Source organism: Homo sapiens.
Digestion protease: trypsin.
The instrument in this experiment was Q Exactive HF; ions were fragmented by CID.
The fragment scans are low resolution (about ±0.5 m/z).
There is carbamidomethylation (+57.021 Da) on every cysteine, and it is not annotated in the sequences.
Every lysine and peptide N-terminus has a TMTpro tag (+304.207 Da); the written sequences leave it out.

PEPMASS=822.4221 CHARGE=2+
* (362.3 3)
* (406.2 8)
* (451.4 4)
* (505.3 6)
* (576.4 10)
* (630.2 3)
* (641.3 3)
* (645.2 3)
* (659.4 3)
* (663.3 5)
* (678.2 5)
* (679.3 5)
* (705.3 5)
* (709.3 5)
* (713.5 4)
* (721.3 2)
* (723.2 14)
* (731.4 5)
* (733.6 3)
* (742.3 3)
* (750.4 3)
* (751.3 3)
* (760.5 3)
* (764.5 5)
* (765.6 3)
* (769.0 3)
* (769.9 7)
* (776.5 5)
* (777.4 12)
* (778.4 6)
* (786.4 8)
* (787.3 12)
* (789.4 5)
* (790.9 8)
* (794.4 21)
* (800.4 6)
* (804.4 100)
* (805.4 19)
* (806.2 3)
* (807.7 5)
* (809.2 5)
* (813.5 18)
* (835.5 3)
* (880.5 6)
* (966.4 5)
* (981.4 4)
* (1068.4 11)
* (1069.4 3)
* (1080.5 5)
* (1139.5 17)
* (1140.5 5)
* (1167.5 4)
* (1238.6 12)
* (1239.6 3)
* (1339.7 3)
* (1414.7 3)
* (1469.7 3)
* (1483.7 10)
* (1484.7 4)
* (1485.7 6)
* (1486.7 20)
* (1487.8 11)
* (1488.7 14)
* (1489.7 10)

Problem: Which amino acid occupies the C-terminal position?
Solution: That is arginine (R).

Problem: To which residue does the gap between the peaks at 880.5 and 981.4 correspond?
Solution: Taking the difference yields 100.9, in agreement with threonine (T), residue mass 101.0.

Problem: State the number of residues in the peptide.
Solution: Number of residues: 13.

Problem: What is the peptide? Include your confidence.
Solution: TVASTAMNSQSSR
Probability correct: 0.99
Not ruled out: nothing close

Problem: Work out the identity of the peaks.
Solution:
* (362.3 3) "?"
* (406.2 8) "b1"
* (451.4 4) "?"
* (505.3 6) "b2"
* (576.4 10) "b3"
* (630.2 3) "?"
* (641.3 3) "?"
* (645.2 3) "?"
* (659.4 3) "?"
* (663.3 5) "b4"
* (678.2 5) "y6"
* (679.3 5) "?"
* (705.3 5) "?"
* (709.3 5) "?"
* (713.5 4) "?"
* (721.3 2) "?"
* (723.2 14) "?"
* (731.4 5) "?"
* (733.6 3) "?"
* (742.3 3) "?"
* (750.4 3) "?"
* (751.3 3) "?"
* (760.5 3) "?"
* (764.5 5) "b5"
* (765.6 3) "b5+i"
* (769.0 3) "?"
* (769.9 7) "?"
* (776.5 5) "?"
* (777.4 12) "?"
* (778.4 6) "?"
* (786.4 8) "?"
* (787.3 12) "?"
* (789.4 5) "?"
* (790.9 8) "?"
* (794.4 21) "?"
* (800.4 6) "?"
* (804.4 100) "?"
* (805.4 19) "?"
* (806.2 3) "?"
* (807.7 5) "?"
* (809.2 5) "?"
* (813.5 18) "parent-H2O(2+)"
* (835.5 3) "b6"
* (880.5 6) "y8"
* (966.4 5) "b7"
* (981.4 4) "y9"
* (1068.4 11) "y10"
* (1069.4 3) "y10+i"
* (1080.5 5) "b8"
* (1139.5 17) "y11"
* (1140.5 5) "y11+i"
* (1167.5 4) "b9"
* (1238.6 12) "y12"
* (1239.6 3) "y12+i"
* (1339.7 3) "?"
* (1414.7 3) "?"
* (1469.7 3) "b12"
* (1483.7 10) "?"
* (1484.7 4) "?"
* (1485.7 6) "?"
* (1486.7 20) "?"
* (1487.8 11) "?"
* (1488.7 14) "?"
* (1489.7 10) "?"